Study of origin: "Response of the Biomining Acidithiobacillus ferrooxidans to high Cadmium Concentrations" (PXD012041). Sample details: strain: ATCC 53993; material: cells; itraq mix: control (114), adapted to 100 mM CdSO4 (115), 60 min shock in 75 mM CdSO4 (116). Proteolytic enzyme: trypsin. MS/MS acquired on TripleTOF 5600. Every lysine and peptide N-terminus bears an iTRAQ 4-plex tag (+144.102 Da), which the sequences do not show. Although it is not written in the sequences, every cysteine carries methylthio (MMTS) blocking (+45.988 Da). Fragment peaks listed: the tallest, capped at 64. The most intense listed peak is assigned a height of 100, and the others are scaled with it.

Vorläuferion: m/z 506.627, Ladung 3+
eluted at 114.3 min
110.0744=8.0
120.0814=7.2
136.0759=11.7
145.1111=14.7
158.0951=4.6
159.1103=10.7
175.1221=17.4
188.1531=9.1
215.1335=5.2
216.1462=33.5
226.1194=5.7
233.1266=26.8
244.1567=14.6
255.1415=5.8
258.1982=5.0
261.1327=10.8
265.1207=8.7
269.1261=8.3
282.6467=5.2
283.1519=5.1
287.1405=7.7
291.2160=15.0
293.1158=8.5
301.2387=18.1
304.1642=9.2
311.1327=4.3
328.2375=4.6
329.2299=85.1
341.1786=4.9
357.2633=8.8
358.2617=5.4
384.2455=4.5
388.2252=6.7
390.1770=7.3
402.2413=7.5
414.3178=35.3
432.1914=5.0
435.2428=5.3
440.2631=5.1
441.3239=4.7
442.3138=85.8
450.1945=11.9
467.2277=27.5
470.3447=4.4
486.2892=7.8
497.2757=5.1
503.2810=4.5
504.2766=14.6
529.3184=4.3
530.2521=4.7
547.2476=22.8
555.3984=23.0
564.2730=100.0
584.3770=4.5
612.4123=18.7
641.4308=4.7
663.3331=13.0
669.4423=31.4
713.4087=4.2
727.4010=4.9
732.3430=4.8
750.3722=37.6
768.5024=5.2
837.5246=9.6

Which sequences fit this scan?
ALILGGVSVPYER (confidence 99%)

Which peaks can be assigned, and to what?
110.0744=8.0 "none"
120.0814=7.2 "none"
136.0759=11.7 "imm Y"
145.1111=14.7 "none"
158.0951=4.6 "y1-NH3+"
159.1103=10.7 "none"
175.1221=17.4 "y1+"
188.1531=9.1 "a1+"
215.1335=5.2 "none"
216.1462=33.5 "b1+"
226.1194=5.7 "none"
233.1266=26.8 "none"
244.1567=14.6 "none"
255.1415=5.8 "none"
258.1982=5.0 "none"
261.1327=10.8 "none"
265.1207=8.7 "none"
269.1261=8.3 "none"
282.6467=5.2 "y4++"
283.1519=5.1 "none"
287.1405=7.7 "y2-NH3+"
291.2160=15.0 "none"
293.1158=8.5 "none"
301.2387=18.1 "a2+"
304.1642=9.2 "y2+"
311.1327=4.3 "none"
328.2375=4.6 "none"
329.2299=85.1 "b2+"
341.1786=4.9 "none"
357.2633=8.8 "none"
358.2617=5.4 "none"
384.2455=4.5 "none"
388.2252=6.7 "none"
390.1770=7.3 "none"
402.2413=7.5 "none"
414.3178=35.3 "a3+"
432.1914=5.0 "none"
435.2428=5.3 "none"
440.2631=5.1 "none"
441.3239=4.7 "none"
442.3138=85.8 "b3+"
450.1945=11.9 "y3-NH3+"
467.2277=27.5 "y3+"
470.3447=4.4 "none"
486.2892=7.8 "none"
497.2757=5.1 "none"
503.2810=4.5 "none"
504.2766=14.6 "none"
529.3184=4.3 "none"
530.2521=4.7 "none"
547.2476=22.8 "y4-NH3+"
555.3984=23.0 "b4+"
564.2730=100.0 "y4+"
584.3770=4.5 "none"
612.4123=18.7 "b5+"
641.4308=4.7 "none"
663.3331=13.0 "y5+"
669.4423=31.4 "b6+"
713.4087=4.2 "none"
727.4010=4.9 "none"
732.3430=4.8 "none"
750.3722=37.6 "y6+"
768.5024=5.2 "b7+"
837.5246=9.6 "b8-H2O+"

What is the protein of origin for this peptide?
2-C-methyl-D-erythritol 2,4-cyclodiphosphate synthase (ispF, A0A2W1KTH7), residues 19 to 31.

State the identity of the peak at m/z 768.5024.
You are looking at b7+ at m/z 768.5024, which corresponds to the first 7 residues (ALILGGV), charge 1+.

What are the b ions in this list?
b1, b2, b3, b4, b5, b6 and b7.